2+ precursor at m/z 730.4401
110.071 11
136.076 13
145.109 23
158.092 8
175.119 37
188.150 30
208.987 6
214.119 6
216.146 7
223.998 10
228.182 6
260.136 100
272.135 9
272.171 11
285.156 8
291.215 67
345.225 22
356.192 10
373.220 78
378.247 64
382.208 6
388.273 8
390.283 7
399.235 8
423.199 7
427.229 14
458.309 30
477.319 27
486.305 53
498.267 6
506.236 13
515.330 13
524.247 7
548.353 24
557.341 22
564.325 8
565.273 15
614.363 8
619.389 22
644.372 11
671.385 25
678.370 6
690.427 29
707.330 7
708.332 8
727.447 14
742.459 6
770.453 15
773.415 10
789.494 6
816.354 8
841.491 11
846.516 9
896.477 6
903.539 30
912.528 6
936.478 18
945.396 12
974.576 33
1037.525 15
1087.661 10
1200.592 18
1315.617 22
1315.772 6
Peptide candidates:
1. [iTRAQ4plex]-DLLAGGVAAAVSK[iTRAQ4plex]: 99%
Mods: an iTRAQ 4-plex tag on the N-terminus and an iTRAQ 4-plex tag on K13
Elemental formula: C59[13C]6H114N16[15N]2O19
Monoisotopic mass: 1458.8650 Da
Mass error: +0.5 ppm
Share of listed intensity explained: 63%
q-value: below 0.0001
Source protein: ADP/ATP translocase 4 (Slc25a31, Q3V132)
Species: Mus musculus
Measured neutral mass: 1458.866 Da
Stretches of unproven order: none
Annotated peaks: b1 (260.136), b2 (373.220), y1 (291.215), y2 (378.247), b3 (486.305), y10 (974.576), a3 (458.309), y9 (903.539), y6 (690.427), y3 (477.319), b6 (671.385), y4 (548.353), intact tag (145.109), y5 (619.389), b4 (557.341), a2 (345.225), b7 (770.453), b8 (841.491), y11 (1087.661), y8 (846.516), b5 (614.363), AGGV internal (285.156), b9 (912.528), y7 (789.494), GGV internal (214.119), a7 (742.459)

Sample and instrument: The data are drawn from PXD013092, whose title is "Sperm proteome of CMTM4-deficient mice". Derived from Mus musculus. The digestion used trypsin. Mass spectrometer: Q Exactive.